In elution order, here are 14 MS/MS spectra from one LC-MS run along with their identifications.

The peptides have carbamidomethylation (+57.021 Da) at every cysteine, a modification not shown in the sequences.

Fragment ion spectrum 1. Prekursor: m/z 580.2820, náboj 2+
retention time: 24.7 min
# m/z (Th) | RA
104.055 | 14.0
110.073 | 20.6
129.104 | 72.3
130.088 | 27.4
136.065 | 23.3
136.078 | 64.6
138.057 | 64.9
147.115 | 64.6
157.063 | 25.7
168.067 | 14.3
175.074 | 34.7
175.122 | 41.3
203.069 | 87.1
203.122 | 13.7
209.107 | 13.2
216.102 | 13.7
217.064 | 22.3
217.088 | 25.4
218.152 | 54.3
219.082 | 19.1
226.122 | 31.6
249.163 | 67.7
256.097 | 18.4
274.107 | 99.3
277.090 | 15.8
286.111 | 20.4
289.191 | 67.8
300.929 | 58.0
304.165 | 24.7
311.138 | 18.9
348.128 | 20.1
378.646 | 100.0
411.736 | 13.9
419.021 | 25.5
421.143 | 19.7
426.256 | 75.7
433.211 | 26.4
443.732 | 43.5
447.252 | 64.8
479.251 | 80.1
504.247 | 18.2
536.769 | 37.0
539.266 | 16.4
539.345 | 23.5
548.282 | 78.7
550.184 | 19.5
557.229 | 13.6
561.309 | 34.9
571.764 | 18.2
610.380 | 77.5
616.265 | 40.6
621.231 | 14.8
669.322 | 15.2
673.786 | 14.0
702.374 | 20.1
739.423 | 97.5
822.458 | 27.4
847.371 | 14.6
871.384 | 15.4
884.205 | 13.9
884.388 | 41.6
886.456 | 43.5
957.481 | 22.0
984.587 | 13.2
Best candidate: SDAM[Oxidation]EAIHAAK (0.99)
Observed mass: 1158.549 Da
Peak assignments: 147.115 (y_1) | 218.152 (y_2) | 289.191 (y_3) | 426.256 (y_4) | 610.380 (y_6) | 739.423 (y_7) | 886.456 (y_8) | 443.732 (y_8++) | 479.251 (y_9++) | 536.769 (y_10++) | 203.069 (b_2) | 274.107 (b_3) | 421.143 (b_4) | 550.184 (b_5) | 621.231 (b_6) | 129.104 (y_1-H2O) | 130.088 (y_1-NH3) | 822.458 (y_8-CH4SO) | 447.252 (y_9-CH4SO++) | 256.097 (b_3-H2O) | 557.229 (b_6-CH4SO) | 175.074 (a_2) | 548.282 (parent-CH4SO++) | 571.764 (parent-NH3++) | 348.128 (int(AM[Oxidation]E)) | 104.055 (immonium M) | 110.073 (immonium H)

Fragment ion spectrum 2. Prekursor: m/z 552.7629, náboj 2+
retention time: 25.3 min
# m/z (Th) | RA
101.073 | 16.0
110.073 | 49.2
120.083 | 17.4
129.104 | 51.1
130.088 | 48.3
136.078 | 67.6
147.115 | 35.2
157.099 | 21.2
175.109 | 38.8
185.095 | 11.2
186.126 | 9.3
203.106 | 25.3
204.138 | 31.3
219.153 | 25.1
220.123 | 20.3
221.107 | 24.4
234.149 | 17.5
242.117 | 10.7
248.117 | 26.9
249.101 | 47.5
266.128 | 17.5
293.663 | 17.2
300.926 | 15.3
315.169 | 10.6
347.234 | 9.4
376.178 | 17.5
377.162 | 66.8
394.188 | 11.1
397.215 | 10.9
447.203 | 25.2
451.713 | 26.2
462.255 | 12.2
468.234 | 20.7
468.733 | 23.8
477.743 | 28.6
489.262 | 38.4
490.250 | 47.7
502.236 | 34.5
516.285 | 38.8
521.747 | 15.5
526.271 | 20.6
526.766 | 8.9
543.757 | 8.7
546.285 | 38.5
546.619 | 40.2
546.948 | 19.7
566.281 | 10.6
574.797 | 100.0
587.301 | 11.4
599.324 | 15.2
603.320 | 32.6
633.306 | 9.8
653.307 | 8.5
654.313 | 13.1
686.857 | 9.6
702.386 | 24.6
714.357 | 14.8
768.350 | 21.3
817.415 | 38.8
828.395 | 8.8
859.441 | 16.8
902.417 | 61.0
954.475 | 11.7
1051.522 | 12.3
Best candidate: TTGMDHDLSK (0.99)
Observed mass: 1103.511 Da
Peak assignments: 147.115 (y_1) | 234.149 (y_2) | 347.234 (y_3) | 599.324 (y_5) | 714.357 (y_6) | 902.417 (y_8) | 451.713 (y_8++) | 502.236 (y_9++) | 203.106 (b_2) | 129.104 (y_1-H2O) | 130.088 (y_1-NH3) | 185.095 (b_2-H2O) | 242.117 (b_3-H2O) | 175.109 (a_2) | 543.757 (parent-H2O++) | 110.073 (immonium H)
Probably co-isolated: QHQLPPHDVSPSQGK (3+, m/z 552.29): 204.138 (y_2) | 266.128 (b_2) | 394.188 (b_3) | 516.285 (y_5) | 603.320 (y_6) | 702.386 (y_7) | 817.415 (y_8) | 954.475 (y_9)

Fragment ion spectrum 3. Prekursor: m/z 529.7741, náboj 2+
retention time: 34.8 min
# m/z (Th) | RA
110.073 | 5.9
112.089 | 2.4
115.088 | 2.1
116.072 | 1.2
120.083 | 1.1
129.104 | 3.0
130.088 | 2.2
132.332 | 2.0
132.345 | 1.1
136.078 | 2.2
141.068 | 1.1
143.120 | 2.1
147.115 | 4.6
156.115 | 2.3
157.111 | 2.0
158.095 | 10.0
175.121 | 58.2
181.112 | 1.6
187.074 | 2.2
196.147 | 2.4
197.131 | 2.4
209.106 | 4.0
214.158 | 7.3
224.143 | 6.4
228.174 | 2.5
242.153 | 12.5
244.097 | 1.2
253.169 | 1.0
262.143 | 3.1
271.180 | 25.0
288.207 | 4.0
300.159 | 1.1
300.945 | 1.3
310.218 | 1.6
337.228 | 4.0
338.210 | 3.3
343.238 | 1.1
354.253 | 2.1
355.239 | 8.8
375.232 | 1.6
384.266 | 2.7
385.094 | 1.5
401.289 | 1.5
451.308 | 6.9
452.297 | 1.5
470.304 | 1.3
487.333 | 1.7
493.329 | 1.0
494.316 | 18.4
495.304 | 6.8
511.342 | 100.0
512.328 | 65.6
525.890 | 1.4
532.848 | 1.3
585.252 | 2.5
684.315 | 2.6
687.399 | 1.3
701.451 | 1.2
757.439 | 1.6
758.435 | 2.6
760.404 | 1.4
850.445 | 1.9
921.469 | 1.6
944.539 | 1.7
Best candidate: HAGDGFVIDK (0.90)
Observed mass: 1057.534 Da
Peak assignments: 147.115 (y_1) | 262.143 (y_2) | 375.232 (y_3) | 850.445 (y_8) | 921.469 (y_9) | 209.106 (b_2) | 585.252 (b_6) | 684.315 (b_7) | 129.104 (y_1-H2O) | 130.088 (y_1-NH3) | 181.112 (a_2) | 110.073 (immonium H) | 120.083 (immonium F)

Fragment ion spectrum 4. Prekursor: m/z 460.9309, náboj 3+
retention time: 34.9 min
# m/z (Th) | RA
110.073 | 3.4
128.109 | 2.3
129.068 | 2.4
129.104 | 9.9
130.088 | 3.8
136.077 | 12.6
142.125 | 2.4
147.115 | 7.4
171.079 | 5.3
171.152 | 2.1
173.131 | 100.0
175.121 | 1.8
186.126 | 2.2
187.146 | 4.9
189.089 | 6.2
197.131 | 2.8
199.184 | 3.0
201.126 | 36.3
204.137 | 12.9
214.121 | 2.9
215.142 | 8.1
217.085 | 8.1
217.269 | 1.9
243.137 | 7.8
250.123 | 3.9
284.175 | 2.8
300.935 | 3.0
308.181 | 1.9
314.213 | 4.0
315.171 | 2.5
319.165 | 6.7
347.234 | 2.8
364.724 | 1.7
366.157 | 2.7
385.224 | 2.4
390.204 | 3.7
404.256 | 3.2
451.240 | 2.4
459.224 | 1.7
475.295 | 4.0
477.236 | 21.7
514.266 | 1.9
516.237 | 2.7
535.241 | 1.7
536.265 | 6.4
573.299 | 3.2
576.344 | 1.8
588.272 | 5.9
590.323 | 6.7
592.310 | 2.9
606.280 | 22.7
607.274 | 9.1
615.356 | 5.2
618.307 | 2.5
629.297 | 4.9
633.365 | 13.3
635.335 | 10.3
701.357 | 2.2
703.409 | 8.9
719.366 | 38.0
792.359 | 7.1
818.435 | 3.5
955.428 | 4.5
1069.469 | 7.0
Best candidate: NNHIGVIGTAGTVK (0.90)
Observed mass: 1379.771 Da
Peak assignments: 147.115 (y_1) | 347.234 (y_3) | 404.256 (y_4) | 475.295 (y_5) | 576.344 (y_6) | 633.365 (y_7) | 366.157 (b_3) | 536.265 (b_5) | 635.335 (b_6) | 129.104 (y_1-H2O) | 130.088 (y_1-NH3) | 615.356 (y_7-H2O) | 308.181 (y_7-H2O++) | 364.724 (y_8-H2O++) | 618.307 (b_6-NH3) | 110.073 (immonium H)
Probably co-isolated: ITVNYYDETHK (3+, m/z 461.56): 215.142 (b_2) | 284.175 (y_2) | 314.213 (b_3) | 385.224 (y_3) | 514.266 (y_4) | 629.297 (y_5) | 792.359 (y_6) | 955.428 (y_7) | 1069.469 (y_8)

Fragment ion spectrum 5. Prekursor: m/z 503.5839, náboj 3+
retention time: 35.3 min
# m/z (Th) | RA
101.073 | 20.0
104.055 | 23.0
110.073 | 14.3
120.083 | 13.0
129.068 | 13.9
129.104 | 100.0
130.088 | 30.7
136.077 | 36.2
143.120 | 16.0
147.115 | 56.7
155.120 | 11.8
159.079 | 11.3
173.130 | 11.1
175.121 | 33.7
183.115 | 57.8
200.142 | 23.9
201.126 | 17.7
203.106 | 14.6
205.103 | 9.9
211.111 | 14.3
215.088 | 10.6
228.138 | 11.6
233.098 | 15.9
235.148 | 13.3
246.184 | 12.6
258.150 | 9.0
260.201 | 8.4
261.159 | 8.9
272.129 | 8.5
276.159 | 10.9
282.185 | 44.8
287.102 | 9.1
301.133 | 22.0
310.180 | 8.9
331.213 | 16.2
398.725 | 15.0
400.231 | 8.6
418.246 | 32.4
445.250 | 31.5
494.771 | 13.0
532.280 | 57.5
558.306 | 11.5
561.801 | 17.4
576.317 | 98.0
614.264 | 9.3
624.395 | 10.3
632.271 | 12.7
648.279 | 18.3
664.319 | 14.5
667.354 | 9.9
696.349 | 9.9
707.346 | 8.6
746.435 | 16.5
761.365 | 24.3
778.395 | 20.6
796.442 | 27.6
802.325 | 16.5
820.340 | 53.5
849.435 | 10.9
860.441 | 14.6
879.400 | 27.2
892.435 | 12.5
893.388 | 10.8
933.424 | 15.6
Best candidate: YHTTEMGLASSGVR (0.99)
Observed mass: 1507.730 Da
Peak assignments: 175.121 (y_1) | 331.213 (y_3) | 418.246 (y_4) | 576.317 (y_6) | 301.133 (b_2) | 632.271 (b_5) | 820.340 (b_7) | 933.424 (b_8) | 400.231 (y_4-H2O) | 558.306 (y_6-H2O) | 860.441 (y_9-NH3) | 614.264 (b_5-H2O) | 802.325 (b_7-H2O) | 104.055 (immonium M) | 110.073 (immonium H) | 136.077 (immonium Y)

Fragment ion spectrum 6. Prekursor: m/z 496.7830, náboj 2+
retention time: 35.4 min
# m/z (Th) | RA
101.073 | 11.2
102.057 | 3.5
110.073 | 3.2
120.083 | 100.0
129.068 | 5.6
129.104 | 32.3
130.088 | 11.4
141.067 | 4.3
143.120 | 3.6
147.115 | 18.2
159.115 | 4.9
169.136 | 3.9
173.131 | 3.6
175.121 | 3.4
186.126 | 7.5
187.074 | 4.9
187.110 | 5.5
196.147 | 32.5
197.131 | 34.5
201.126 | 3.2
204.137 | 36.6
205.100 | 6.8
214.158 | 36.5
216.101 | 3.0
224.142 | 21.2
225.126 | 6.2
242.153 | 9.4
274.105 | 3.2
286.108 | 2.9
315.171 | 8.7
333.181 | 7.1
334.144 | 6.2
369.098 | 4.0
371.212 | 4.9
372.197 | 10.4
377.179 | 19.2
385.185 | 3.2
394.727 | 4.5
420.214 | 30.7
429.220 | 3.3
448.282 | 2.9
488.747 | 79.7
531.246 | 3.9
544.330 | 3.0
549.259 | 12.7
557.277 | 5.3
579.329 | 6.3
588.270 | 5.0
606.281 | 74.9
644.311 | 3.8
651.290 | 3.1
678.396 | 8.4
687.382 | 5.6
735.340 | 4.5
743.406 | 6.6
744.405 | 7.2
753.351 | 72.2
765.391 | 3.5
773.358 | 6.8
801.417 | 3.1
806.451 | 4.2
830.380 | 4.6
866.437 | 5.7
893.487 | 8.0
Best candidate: VSQVMTSIK (0.90)
Observed mass: 991.551 Da
Peak assignments: 147.115 (y_1) | 448.282 (y_4) | 579.329 (y_5) | 678.396 (y_6) | 806.451 (y_7) | 893.487 (y_8) | 187.110 (b_2) | 315.171 (b_3) | 129.104 (y_1-H2O) | 130.088 (y_1-NH3) | 394.727 (y_7-H2O++) | 159.115 (a_2) | 101.073 (immonium Q)

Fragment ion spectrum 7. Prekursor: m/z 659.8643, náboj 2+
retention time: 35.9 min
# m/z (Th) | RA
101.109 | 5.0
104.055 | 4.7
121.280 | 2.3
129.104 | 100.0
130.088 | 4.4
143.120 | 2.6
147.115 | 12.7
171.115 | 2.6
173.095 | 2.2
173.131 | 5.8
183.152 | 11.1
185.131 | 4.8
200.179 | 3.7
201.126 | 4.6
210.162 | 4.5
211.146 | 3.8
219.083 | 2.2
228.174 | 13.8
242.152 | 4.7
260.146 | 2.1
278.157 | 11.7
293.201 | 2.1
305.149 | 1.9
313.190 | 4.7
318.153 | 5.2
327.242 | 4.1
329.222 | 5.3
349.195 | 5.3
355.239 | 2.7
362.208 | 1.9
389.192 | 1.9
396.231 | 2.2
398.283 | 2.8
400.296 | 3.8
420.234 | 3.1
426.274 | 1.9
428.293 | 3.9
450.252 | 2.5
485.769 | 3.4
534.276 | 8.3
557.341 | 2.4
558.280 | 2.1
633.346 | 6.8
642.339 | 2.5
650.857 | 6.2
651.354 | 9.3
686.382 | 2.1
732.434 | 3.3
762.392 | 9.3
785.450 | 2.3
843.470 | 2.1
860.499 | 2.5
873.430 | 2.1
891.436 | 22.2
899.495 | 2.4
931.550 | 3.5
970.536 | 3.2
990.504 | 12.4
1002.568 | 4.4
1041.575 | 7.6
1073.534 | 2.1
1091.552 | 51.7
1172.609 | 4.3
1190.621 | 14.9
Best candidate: KVTVEEVNAAMK (0.99)
Observed mass: 1317.714 Da
Peak assignments: 147.115 (y_1) | 278.157 (y_2) | 349.195 (y_3) | 420.234 (y_4) | 534.276 (y_5) | 633.346 (y_6) | 762.392 (y_7) | 891.436 (y_8) | 990.504 (y_9) | 1091.552 (y_10) | 1190.621 (y_11) | 228.174 (b_2) | 329.222 (b_3) | 428.293 (b_4) | 557.341 (b_5) | 686.382 (b_6) | 785.450 (b_7) | 899.495 (b_8) | 450.252 (b_8++) | 970.536 (b_9) | 485.769 (b_9++) | 1041.575 (b_10) | 1172.609 (b_11) | 129.104 (y_1-H2O) | 130.088 (y_1-NH3) | 260.146 (y_2-H2O) | 873.430 (y_8-H2O) | 1073.534 (y_10-H2O) | 210.162 (b_2-H2O) | 211.146 (b_2-NH3) | 101.109 (a_1) | 200.179 (a_2) | 400.296 (a_4) | 650.857 (parent-H2O++) | 651.354 (parent-NH3++) | 173.131 (int(VT-CO)) | 201.126 (int(VT)) | 104.055 (immonium M)

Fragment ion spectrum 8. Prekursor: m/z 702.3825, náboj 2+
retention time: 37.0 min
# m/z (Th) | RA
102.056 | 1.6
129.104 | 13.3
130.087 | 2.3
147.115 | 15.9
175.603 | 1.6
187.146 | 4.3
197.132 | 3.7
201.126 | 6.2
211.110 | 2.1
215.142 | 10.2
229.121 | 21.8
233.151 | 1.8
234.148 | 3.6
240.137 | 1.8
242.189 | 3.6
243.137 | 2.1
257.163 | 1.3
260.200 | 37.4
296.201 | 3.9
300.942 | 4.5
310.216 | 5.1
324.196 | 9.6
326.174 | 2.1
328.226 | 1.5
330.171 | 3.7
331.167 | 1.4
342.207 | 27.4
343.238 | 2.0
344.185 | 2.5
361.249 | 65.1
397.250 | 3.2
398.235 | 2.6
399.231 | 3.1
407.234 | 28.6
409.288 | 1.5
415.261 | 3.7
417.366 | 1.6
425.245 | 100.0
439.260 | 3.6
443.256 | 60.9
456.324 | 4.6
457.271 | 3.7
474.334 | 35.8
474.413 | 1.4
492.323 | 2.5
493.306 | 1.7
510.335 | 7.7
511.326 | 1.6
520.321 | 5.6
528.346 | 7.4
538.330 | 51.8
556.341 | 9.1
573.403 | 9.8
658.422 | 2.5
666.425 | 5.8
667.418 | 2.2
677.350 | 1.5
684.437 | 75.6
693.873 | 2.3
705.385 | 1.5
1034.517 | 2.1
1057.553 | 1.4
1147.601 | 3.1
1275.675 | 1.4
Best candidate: KQLDELSNEISK (0.90)
Observed mass: 1402.750 Da
Peak assignments: 147.115 (y_1) | 234.148 (y_2) | 677.350 (y_6) | 1034.517 (y_9) | 1147.601 (y_10) | 1275.675 (y_11) | 257.163 (b_2) | 129.104 (y_1-H2O) | 130.087 (y_1-NH3) | 330.171 (y_6-H2O++) | 240.137 (b_2-NH3) | 693.873 (parent-NH3++) | 102.056 (immonium E)

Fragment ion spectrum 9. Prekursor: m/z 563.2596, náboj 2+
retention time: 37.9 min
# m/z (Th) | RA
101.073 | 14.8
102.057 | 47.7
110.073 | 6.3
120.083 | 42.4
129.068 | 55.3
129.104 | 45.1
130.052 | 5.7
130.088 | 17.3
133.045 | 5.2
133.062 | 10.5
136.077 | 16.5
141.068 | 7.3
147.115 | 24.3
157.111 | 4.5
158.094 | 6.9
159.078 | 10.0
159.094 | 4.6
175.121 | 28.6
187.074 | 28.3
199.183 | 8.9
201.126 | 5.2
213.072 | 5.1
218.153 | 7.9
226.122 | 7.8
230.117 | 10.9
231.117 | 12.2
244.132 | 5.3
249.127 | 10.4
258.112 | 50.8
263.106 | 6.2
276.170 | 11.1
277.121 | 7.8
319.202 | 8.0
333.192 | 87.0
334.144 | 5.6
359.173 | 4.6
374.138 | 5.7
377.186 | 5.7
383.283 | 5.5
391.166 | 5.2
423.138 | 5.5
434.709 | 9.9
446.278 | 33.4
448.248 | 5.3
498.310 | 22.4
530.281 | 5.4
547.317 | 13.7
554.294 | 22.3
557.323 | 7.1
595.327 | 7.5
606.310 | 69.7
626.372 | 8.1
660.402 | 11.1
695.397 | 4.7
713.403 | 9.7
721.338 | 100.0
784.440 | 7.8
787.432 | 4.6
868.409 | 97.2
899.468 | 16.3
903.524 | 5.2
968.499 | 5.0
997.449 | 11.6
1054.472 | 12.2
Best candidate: AGEFDCIGTR (0.99)
Observed mass: 1124.505 Da
Peak assignments: 175.121 (y_1) | 276.170 (y_2) | 333.192 (y_3) | 446.278 (y_4) | 606.310 (y_5) | 721.338 (y_6) | 868.409 (y_7) | 434.709 (y_7++) | 997.449 (y_8) | 1054.472 (y_9) | 129.068 (b_2) | 258.112 (b_3) | 157.111 (y_1-H2O) | 158.094 (y_1-NH3) | 101.073 (a_2) | 230.117 (a_3) | 141.068 (int(GT-H2O)) | 159.078 (int(GT)) | 187.074 (int(GE)) | 249.127 (int(EF-CO)) | 263.106 (int(FD)) | 277.121 (int(EF)) | 334.144 (int(GEF)) | 423.138 (int(FDC)) | 102.057 (immonium E) | 120.083 (immonium F) | 133.045 (immonium C(cam))

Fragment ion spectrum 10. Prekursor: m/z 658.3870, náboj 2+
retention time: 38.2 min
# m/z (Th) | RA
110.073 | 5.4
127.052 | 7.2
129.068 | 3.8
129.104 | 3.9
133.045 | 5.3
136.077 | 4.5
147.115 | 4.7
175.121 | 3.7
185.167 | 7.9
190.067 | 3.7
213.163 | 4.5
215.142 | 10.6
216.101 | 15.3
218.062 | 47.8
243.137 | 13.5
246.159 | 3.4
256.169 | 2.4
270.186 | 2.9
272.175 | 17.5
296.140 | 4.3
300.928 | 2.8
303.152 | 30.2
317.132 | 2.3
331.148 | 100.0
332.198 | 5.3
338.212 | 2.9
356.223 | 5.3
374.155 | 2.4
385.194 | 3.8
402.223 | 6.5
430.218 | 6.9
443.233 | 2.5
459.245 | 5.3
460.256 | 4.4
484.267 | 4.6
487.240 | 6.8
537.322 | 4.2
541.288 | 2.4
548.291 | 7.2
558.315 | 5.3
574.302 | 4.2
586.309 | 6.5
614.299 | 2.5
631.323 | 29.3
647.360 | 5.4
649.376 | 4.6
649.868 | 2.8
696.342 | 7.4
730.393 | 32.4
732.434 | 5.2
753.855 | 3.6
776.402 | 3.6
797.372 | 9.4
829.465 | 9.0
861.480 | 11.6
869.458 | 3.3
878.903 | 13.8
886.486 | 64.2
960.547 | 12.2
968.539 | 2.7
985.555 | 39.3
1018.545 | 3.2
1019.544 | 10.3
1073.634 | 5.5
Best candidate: ELIVETENLKK (0.90)
Observed mass: 1314.759 Da
Peak assignments: 147.115 (y_1) | 732.434 (y_6) | 861.480 (y_7) | 960.547 (y_8) | 1073.634 (y_9) | 537.322 (y_9++) | 243.137 (b_2) | 356.223 (b_3) | 129.104 (y_1-H2O) | 338.212 (b_3-H2O) | 215.142 (a_2) | 649.376 (parent-H2O++) | 649.868 (parent-NH3++)
Probably co-isolated: CGIVGVVGNQNAK (2+, m/z 658.35): 218.062 (b_2) | 331.148 (b_3) | 332.198 (y_3) | 430.218 (b_4) | 460.256 (y_4) | 487.240 (b_5) | 574.302 (y_5) | 586.309 (b_6) | 631.323 (y_6) | 730.393 (y_7) | 829.465 (y_8) | 886.486 (y_9) | 985.555 (y_10)

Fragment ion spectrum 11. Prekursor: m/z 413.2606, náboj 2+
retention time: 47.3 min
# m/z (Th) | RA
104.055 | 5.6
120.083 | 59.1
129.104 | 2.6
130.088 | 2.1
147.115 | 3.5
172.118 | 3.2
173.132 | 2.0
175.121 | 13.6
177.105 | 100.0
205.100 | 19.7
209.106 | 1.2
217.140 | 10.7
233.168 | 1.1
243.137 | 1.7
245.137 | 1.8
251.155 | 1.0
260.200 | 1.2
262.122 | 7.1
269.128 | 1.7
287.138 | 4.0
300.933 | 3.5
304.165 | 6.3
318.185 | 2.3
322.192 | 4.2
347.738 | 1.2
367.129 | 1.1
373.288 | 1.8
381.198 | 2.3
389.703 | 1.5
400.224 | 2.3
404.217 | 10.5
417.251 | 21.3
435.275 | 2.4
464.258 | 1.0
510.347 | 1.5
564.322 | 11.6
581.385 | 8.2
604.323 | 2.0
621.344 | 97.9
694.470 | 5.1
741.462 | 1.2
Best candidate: MLAHLLK (0.90)
Observed mass: 824.507 Da
Peak assignments: 147.115 (y_1) | 260.200 (y_2) | 373.288 (y_3) | 510.347 (y_4) | 581.385 (y_5) | 694.470 (y_6) | 347.738 (y_6++) | 245.137 (b_2) | 129.104 (y_1-H2O) | 130.088 (y_1-NH3) | 217.140 (a_2) | 104.055 (immonium M)
Probably co-isolated: GFGFIER (2+, m/z 413.22): 175.121 (y_1) | 205.100 (b_2) | 262.122 (b_3) | 304.165 (y_2) | 417.251 (y_3) | 564.322 (y_4) | 621.344 (y_5)

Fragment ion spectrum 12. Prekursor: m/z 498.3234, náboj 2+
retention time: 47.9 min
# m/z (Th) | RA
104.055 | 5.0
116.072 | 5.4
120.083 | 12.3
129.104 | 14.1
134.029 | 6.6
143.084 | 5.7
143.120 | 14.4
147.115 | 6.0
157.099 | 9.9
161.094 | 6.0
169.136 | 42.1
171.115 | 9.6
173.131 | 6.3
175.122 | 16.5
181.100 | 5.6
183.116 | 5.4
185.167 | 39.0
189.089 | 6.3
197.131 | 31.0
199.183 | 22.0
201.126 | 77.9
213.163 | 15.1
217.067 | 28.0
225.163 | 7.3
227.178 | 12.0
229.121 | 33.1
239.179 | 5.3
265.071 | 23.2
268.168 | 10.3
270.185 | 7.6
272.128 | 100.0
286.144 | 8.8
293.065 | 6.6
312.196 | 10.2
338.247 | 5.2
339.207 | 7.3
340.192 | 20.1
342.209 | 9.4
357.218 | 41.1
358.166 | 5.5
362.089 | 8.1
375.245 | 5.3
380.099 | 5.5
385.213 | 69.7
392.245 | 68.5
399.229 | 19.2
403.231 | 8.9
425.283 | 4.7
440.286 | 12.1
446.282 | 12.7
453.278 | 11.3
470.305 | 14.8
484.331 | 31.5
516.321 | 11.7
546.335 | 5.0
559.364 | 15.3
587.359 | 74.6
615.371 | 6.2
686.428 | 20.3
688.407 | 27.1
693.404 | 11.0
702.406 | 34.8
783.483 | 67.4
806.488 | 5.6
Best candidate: IVPVALVER (0.99)
Observed mass: 994.632 Da
Peak assignments: 175.122 (y_1) | 403.231 (y_3) | 516.321 (y_4) | 587.359 (y_5) | 686.428 (y_6) | 783.483 (y_7) | 392.245 (y_7++) | 213.163 (b_2) | 185.167 (a_2) | 268.168 (int(PVA)) | 342.209 (int(LVE))

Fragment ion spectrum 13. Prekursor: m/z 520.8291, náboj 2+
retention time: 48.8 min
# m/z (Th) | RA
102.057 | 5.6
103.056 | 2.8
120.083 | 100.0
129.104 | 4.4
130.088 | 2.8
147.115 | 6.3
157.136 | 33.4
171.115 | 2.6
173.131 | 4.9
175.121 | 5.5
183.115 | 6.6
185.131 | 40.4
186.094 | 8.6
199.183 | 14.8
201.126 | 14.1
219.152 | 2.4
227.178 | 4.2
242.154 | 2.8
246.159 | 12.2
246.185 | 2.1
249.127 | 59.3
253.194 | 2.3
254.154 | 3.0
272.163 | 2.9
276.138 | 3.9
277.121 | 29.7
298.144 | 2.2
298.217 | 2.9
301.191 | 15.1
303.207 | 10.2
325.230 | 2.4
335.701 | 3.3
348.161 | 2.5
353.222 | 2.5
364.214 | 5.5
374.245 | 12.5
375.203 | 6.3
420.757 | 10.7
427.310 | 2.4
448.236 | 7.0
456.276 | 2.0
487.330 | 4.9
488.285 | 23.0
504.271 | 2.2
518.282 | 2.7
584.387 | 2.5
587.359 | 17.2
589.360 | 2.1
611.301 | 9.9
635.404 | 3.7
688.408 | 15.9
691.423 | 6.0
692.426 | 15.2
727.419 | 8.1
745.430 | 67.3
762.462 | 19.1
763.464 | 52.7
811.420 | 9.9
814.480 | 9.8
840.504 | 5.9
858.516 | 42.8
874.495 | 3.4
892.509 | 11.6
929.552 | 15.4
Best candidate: LITEGLLPGK (0.90)
Observed mass: 1039.644 Da
Peak assignments: 147.115 (y_1) | 301.191 (y_3) | 584.387 (y_6) | 814.480 (y_8) | 227.178 (b_2) | 129.104 (y_1-H2O) | 130.088 (y_1-NH3) | 199.183 (a_2) | 102.057 (immonium E)
Probably co-isolated: LALGTVIEAR (2+, m/z 521.82): 175.121 (y_1) | 185.131 (b_2) | 246.159 (y_2) | 298.217 (b_3) | 375.203 (y_3) | 587.359 (y_5) | 688.408 (y_6) | 745.430 (y_7) | 858.516 (y_8) | 929.552 (y_9)

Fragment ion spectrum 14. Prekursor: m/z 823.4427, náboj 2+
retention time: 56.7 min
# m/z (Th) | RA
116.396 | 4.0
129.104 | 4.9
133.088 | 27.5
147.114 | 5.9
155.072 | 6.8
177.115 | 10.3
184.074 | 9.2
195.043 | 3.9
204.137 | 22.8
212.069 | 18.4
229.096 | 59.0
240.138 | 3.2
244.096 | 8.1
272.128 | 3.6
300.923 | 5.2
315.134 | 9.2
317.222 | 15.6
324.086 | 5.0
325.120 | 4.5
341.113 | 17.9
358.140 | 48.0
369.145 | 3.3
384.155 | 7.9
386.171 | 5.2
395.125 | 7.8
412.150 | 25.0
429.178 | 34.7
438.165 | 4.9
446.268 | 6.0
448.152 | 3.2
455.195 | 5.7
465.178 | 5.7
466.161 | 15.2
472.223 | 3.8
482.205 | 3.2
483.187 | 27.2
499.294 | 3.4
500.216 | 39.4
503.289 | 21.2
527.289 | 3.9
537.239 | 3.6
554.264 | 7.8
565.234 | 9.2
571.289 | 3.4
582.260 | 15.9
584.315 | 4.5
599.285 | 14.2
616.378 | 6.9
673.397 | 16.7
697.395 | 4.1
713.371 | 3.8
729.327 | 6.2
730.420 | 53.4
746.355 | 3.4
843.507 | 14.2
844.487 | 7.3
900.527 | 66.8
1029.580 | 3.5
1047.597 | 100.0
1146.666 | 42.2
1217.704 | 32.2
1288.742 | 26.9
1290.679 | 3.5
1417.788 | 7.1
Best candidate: NNEAAVFGIGGLGEIGK (0.99)
Observed mass: 1644.871 Da
Peak assignments: 147.114 (y_1) | 204.137 (y_2) | 317.222 (y_3) | 446.268 (y_4) | 503.289 (y_5) | 616.378 (y_6) | 673.397 (y_7) | 730.420 (y_8) | 843.507 (y_9) | 900.527 (y_10) | 1047.597 (y_11) | 1146.666 (y_12) | 1217.704 (y_13) | 1288.742 (y_14) | 1417.788 (y_15) | 229.096 (b_2) | 358.140 (b_3) | 429.178 (b_4) | 500.216 (b_5) | 599.285 (b_6) | 746.355 (b_7) | 129.104 (y_1-H2O) | 1029.580 (y_11-H2O) | 212.069 (b_2-NH3) | 341.113 (b_3-NH3) | 412.150 (b_4-NH3) | 482.205 (b_5-H2O) | 483.187 (b_5-NH3) | 582.260 (b_6-NH3) | 729.327 (b_7-NH3) | 472.223 (a_5) | 571.289 (a_6) | 244.096 (int(NE)) | 272.128 (int(EAA)) | 315.134 (int(NEA)) | 386.171 (int(NEAA))

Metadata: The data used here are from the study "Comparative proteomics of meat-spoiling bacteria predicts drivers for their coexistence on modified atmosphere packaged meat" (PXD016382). Recorded for this sample: material: bacterial cells; medium: meat simulation medium; time: exponential growth phase. The digesting enzyme was trypsin. Fragment spectra were generated by HCD and measured on Q Exactive HF-X.